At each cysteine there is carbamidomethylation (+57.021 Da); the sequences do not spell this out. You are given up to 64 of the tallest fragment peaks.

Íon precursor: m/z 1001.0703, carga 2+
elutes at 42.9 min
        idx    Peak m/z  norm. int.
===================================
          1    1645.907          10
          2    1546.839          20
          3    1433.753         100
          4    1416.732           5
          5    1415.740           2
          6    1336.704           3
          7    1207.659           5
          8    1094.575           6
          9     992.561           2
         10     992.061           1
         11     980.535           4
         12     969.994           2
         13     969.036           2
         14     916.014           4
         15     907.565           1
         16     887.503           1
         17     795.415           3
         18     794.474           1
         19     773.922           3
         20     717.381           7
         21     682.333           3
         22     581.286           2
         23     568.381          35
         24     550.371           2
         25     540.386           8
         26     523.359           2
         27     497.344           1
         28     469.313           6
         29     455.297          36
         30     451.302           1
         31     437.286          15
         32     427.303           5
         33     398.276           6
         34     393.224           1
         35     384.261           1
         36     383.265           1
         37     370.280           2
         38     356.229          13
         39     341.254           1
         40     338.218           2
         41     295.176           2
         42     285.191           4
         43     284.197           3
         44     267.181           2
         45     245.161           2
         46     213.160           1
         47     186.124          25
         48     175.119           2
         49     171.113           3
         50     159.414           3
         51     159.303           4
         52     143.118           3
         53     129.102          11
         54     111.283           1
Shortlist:
* AVGKVIPELNGKLTGMAFR - 99%
Protein: Glyceraldehyde-3-phosphate dehydrogenase (GAPDH, P04406)
Residues: 216-234
Taxon: Homo sapiens
Measured neutral mass: 2000.126 Da
Order not fixed by the main ion series: A1-V2, G11-K12, G15-M16, A17-F18
Fragment annotation:
y1 175.119
y3 393.224
y5 581.286
y6 682.333
y7 795.415
y9 980.535
y10 1094.575
y11 1207.659
y12 1336.704
y13 1433.753
y13++ 717.381
y14 1546.839
y14++ 773.922
y15 1645.907
y16++ 887.503
y17++ 916.014
b2 171.113
b4 356.229
b5 455.297
b6 568.381
b8 794.474
b9 907.565
y13-H2O 1415.740
y13-NH3 1416.732
b4-H2O 338.218
b5-H2O 437.286
b6-H2O 550.371
a2 143.118
a5 427.303
a6 540.386
p-H2O++ 992.061
p-NH3++ 992.561
int. GK 186.124
int. VI 213.160
int. VGK 285.191
int. KVI 341.254
int. VGKV 384.261
int. GKVI 398.276

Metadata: The sample analysed here came from Homo sapiens. Conditions of this sample: material: right atrium biopsy; clinical group: mitral valve regurgitation; fraction: 6. Peptides were produced with trypsin as the protease. The peptide ions were fragmented by HCD; the mass spectrometer was Q Exactive.